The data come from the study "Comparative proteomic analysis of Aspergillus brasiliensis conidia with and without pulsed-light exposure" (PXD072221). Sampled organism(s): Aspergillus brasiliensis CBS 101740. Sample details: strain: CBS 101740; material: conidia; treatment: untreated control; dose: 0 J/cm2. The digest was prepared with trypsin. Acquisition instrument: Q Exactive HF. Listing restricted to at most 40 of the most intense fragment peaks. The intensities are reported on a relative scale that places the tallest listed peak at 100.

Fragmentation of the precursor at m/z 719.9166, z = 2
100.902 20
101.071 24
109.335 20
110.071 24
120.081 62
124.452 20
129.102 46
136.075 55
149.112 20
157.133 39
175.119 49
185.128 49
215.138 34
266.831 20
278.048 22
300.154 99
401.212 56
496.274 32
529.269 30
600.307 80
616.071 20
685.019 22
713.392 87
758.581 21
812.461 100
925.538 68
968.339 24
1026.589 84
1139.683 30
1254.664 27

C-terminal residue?
Arginine, symbol R.

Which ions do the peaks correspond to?
175.119 -> y1+ +R; 401.212 -> y3+ +PE; 529.269 -> y4+ +Q; 600.307 -> y5+ +A; 713.392 -> y6+ +L; 812.461 -> y7+ +V; 925.538 -> y8+ +L; 1026.589 -> y9+ +T; 1139.683 -> y10+ +L; 185.128 -> b2+ +AL; 300.154 -> b3+ +D; 496.274 -> b5-H2O+; 157.133 -> a2+; 215.138 -> internal-LT; 101.071 -> Imm-Q

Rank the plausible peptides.
ALDLTLVLAQPER
Confidence in the match: 0.99
Alternative assignments: nothing close

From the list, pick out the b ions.
b2 and b3.